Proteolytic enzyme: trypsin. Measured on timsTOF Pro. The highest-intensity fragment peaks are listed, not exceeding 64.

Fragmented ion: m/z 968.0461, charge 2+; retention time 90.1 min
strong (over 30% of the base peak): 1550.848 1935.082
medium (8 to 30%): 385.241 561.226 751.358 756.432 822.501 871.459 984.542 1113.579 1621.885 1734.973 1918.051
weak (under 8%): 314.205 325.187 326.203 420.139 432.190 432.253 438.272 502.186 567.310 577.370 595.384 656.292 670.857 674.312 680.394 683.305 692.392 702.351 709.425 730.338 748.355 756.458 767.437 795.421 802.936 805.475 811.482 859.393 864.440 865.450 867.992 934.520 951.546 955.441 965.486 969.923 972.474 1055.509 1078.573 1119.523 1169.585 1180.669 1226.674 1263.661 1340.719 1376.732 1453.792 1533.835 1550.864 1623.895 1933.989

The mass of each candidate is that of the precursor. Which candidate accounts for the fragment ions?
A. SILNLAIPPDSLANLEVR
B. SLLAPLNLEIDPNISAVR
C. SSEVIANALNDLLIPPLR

SLLAPLNLEIDPNISAVR, candidate B. Matched b and y ions per candidate: 6 for A, 19 for B and 4 for C.

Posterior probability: 0.99
Assignments:
ion	m/z
b3	314.21
internal-PLN	325.19
b4	385.24
y4	432.25
internal-PLNL	438.27
internal-PLNLE	567.31
b6-H2O	577.37
b6	595.38
y12^2	670.86
internal-PLNLEI	680.39
b7-NH3	692.39
b7	709.43
y7	756.43
y15-NH3^2	802.94
b8-NH3	805.48
b8	822.50
y16^2	867.99
y8	871.46
b9-NH3	934.52
b9	951.55
y9	984.54
y10	1113.58
y11	1226.67
y12	1340.72
y13	1453.79
y14-NH3	1533.84
y14	1550.85
y15	1621.89
y16	1734.97
precursor	1935.08